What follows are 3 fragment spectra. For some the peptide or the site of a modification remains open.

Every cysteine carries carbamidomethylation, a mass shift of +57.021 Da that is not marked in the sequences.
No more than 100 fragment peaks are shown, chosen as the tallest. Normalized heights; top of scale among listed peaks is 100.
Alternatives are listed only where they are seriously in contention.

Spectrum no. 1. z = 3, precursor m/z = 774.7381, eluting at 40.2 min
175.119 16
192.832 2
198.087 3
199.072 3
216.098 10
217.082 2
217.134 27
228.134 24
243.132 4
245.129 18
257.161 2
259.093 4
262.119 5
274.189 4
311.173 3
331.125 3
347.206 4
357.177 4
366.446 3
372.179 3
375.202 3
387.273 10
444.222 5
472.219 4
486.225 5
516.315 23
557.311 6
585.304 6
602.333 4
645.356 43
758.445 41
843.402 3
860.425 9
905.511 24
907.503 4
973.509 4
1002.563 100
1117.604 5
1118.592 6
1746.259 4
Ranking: {"ENLEVEDFFVISDLRELVR": 0.90}
Matched intensity: 17%; Backbone bonds with an ion: 6 of 18; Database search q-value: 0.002
Assigned peaks: 175.119 = y1; 216.098 = a2; 257.161 = y2-NH3; 274.189 = y2; 357.177 = b3; 387.273 = y3; 486.225 = b4; 516.315 = y4

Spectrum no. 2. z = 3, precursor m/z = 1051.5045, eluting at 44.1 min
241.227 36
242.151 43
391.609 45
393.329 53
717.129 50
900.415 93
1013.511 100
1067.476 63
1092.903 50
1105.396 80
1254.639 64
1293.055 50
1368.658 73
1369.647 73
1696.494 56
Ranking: {"AHSNVYDLLLQVMDNATLSDNSGNQASFK": 0.60}
Assigned peaks: 242.151 = int LQ; 900.415 = b8; 1013.511 = b9; 1067.476 = y10; 1254.639 = b11; 1368.658 = y13

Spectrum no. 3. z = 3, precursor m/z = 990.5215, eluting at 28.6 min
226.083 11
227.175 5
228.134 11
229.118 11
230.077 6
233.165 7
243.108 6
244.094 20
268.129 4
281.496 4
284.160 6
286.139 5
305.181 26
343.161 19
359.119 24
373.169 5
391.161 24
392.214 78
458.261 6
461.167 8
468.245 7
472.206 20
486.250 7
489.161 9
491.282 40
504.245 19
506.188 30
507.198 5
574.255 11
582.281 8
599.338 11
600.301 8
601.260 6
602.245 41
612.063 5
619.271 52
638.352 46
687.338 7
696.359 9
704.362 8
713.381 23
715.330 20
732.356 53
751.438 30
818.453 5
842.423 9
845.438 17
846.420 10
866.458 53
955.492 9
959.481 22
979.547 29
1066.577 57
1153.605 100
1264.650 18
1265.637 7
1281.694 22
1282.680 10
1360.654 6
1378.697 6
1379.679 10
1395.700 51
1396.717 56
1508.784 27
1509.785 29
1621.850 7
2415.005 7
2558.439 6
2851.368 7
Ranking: unassigned

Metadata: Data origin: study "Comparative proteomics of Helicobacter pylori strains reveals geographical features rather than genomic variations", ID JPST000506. The sample: organism: Helicobacter pylori. The peptides come from proteins digested with trypsin.